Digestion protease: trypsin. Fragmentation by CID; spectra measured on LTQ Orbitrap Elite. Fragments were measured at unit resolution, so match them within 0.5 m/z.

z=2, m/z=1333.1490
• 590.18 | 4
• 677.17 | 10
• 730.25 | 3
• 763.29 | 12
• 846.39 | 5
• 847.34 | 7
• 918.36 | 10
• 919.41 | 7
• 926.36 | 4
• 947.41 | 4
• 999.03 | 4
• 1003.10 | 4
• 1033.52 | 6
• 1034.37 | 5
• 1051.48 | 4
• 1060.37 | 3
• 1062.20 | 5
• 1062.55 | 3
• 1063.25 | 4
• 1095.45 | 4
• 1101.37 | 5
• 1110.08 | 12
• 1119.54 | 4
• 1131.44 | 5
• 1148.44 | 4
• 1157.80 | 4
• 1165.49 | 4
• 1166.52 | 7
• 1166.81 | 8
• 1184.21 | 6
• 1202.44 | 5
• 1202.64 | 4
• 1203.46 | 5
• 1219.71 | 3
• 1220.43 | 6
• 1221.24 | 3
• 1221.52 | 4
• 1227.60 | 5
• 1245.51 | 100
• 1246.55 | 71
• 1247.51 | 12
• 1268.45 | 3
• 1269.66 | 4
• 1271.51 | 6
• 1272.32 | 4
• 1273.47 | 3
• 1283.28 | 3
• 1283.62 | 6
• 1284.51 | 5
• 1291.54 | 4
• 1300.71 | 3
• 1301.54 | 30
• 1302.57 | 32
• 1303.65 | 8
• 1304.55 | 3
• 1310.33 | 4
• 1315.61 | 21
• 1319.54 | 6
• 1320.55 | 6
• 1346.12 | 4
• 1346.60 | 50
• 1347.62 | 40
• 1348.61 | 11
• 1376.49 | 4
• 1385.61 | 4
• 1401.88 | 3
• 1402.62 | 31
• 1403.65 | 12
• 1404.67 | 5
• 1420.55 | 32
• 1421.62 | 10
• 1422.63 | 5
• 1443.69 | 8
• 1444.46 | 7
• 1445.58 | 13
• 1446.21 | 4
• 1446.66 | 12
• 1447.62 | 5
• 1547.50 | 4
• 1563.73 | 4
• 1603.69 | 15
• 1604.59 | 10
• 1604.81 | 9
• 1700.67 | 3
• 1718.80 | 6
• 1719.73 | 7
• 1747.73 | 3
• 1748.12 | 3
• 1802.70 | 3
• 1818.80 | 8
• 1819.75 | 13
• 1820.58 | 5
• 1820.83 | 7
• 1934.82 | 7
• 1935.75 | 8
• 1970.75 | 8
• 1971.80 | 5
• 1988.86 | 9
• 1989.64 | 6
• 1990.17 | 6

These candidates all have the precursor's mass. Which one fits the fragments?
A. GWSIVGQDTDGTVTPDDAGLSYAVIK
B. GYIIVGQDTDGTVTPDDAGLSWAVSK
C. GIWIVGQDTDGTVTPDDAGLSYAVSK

It is B, GYIIVGQDTDGTVTPDDAGLSWAVSK.

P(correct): 99%
Fragment annotation:
* 590.18 = y5
* 677.17 = y6 +S
* 847.34 = y8 +GL
* 918.36 = y9 +A
* 1033.52 = y10 +D
* 1148.44 = y11 +D
* 1245.51 = y12 +P
* 1346.60 = y13 +T
* 1445.58 = y14 +V
* 1603.69 = y16 +GT
* 1718.80 = y17 +D
* 1819.75 = y18 +T
* 1934.82 = y19 +D
* 1060.37 = y21 2+ +GQ
* 1110.08 = y22 2+ +V
* 1166.81 = y23 2+ +I
* 846.39 = b8
* 947.41 = b9 +T
* 1062.55 = b10 +D
* 1119.54 = b11 +G
* 1220.43 = b12 +T
* 1319.54 = b13 +V
* 1420.55 = b14 +T
* 1747.73 = b17 +PDD
* 1818.80 = b18 +A
* 1988.86 = b20 +GL
* 1131.44 = y11-NH3
* 1700.67 = y17-H2O
* 1802.70 = y18-NH3
* 1101.37 = b11-H2O
* 1202.44 = b12-H2O
* 1203.46 = b12-NH3
* 1301.54 = b13-H2O
* 1302.57 = b13-NH3
* 1402.62 = b14-H2O
* 1970.75 = b20-H2O
* 1291.54 = a13
* 1719.73 = a17
* 1221.24 = b12 iso1
* 1246.55 = y12 iso1
* 1303.65 = b13-NH3 iso1
* 1320.55 = b13 iso1
* 1347.62 = y13 iso1
* 1403.65 = b14-H2O iso1
* 1421.62 = b14 iso1
* 1604.59 = y16 iso1
* 1820.58 = y18 iso1
* 1935.75 = y19 iso1